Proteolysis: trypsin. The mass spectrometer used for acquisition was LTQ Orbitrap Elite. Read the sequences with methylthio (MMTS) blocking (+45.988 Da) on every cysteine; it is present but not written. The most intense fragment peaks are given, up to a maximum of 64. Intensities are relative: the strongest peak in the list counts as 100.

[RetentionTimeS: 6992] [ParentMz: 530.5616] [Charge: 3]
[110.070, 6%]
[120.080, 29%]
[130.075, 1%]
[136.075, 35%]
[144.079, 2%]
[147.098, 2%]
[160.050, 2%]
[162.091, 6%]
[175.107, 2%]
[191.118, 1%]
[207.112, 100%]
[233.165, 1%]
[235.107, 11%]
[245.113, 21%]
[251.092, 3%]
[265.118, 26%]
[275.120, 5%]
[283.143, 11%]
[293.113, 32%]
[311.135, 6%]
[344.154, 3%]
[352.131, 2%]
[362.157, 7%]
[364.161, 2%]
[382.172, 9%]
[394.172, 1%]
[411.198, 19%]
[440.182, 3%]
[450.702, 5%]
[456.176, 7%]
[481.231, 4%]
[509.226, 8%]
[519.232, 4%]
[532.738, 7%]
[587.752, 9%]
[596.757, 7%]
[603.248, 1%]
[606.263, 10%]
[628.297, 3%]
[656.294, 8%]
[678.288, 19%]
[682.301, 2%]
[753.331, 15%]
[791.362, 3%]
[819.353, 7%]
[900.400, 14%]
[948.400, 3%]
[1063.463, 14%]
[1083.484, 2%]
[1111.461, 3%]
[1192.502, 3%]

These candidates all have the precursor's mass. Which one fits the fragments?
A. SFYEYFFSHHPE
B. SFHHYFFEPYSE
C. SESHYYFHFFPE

It is A, SFYEYFFSHHPE.

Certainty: 0.99
Fragment assignments:
110.07 imm H
120.08 imm F
136.08 imm Y
207.11 a2
235.11 b2
245.11 y2
265.12 int. YE-CO
293.11 int. YE
362.16 int. SHH
364.16 y3-H2O
382.17 y3
440.18 int. FYE
450.70 y7++
456.18 int. YEY
509.23 int. FSHH
519.23 y4
587.75 y9-H2O++
596.76 y9++
603.25 int. FYEY
606.26 y5
678.29 y10++
753.33 y6
900.40 y7
1063.46 y8
1192.50 y9